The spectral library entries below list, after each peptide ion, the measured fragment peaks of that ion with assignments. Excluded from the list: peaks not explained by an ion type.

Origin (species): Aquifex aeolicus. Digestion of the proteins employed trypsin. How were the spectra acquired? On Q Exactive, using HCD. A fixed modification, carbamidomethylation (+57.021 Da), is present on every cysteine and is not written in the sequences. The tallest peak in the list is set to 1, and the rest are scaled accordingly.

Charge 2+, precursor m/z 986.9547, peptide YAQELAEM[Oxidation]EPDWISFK
(200.102;0.16)(int AQ) (201.087;0.07)(int AE) (207.112;0.28)(a(2)) (213.087;0.08)(int PD) (230.115;0.07)(int QE-CO) (235.108;0.34)(b(2)) (243.133;0.11)(int EL) (258.108;0.52)(int QE) (277.084;0.07)(int EM[Oxidation]) (294.180;0.25)(y(2))
(314.171;0.10)(int ELA) (329.145;0.31)(int AQE) (335.170;0.08)(a(3)) (363.165;0.48)(b(3)) (371.193;0.27)(int QEL) (381.213;1.00)(y(3)) (399.168;0.12)(int PDW) (442.229;0.17)(int AQEL) (464.215;0.08)(a(4)) (475.180;0.07)(b(4)-NH3)
(492.207;0.61)(b(4)) (494.302;0.23)(y(4)) (577.296;0.20)(a(5)) (587.284;0.07)(b(5)-H2O) (588.267;0.10)(b(5)-NH3) (605.296;0.25)(b(5)) (676.328;0.18)(b(6)) (680.375;0.39)(y(5)) (788.337;0.10)(b(7)-NH3) (795.405;0.09)(y(6))
(805.378;0.12)(b(7)) (860.901;0.17)(y(14)-H2O 2+) (892.454;1.00)(y(7)) (1003.485;0.10)(y(8)-H2O) (1021.502;0.36)(y(8)) (1081.467;0.09)(b(9)) (1104.535;0.25)(y(9)-CH4SO) (1168.528;0.40)(y(9)) (1233.570;0.32)(y(10)-CH4SO) (1279.583;0.18)(y(10)-H2O)
(1297.573;0.46)(y(10)) (1304.618;0.43)(y(11)-CH4SO) (1350.592;0.08)(y(11)-H2O) (1368.613;0.93)(y(11)) (1417.699;0.23)(y(12)-CH4SO) (1481.685;0.39)(y(12)) (1546.738;0.09)(y(13)-CH4SO) (1592.740;0.08)(y(13)-H2O) (1610.741;0.19)(y(13)) (1611.737;0.25)(y(13) iso1)
Confidence: almost certain